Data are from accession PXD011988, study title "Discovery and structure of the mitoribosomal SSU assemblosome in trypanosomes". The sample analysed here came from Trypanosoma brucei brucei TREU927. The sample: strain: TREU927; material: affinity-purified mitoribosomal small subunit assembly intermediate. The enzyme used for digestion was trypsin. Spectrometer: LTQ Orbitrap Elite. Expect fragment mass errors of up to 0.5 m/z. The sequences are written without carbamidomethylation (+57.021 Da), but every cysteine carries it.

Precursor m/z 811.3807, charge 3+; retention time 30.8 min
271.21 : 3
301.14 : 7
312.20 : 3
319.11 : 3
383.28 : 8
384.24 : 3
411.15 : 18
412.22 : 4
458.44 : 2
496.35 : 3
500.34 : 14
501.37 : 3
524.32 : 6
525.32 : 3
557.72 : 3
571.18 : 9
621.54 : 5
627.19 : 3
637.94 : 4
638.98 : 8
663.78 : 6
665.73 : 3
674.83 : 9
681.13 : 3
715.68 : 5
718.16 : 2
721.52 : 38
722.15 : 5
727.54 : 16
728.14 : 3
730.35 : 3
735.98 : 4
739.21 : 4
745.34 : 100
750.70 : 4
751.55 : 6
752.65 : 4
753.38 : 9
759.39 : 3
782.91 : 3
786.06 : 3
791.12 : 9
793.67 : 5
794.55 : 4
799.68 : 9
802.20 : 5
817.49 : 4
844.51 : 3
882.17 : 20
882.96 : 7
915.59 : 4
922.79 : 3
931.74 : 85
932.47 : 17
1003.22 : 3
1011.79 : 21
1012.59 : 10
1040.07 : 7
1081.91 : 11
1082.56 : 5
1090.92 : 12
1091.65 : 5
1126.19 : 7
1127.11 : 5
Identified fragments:
411.15  y4+
571.18  y5+ +C
759.39  y14++
844.51  b8+
915.59  b9+ +A
817.49  b16++
882.17  b17++ +E
931.74  b18++ +V
1011.79  b19++ +C
674.83  b19+++
1040.07  b20++ +G
1090.92  b21++ +T
727.54  b21+++
1126.19  b22++ +A
721.52  b21-H2O+++
412.22  y4+ 13C
Hits: {"RPAASFVDAPTPTHNAEVCGTAY": "98%"}
Chemical formula: C105H158N30O35S; Calculated mass: 2431.1227 Da; Precursor error: -1.0 ppm; Share of listed intensity explained: 43%; Cleavages seen: 9 of 22; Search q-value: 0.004; Protein: Mitochondrial RNA binding complex 1 subunit (Tb10.70.7960, Q38CK0); Termini: one end was not made by the enzyme; Order not fixed by the main ion series: R1-D8, P10-A16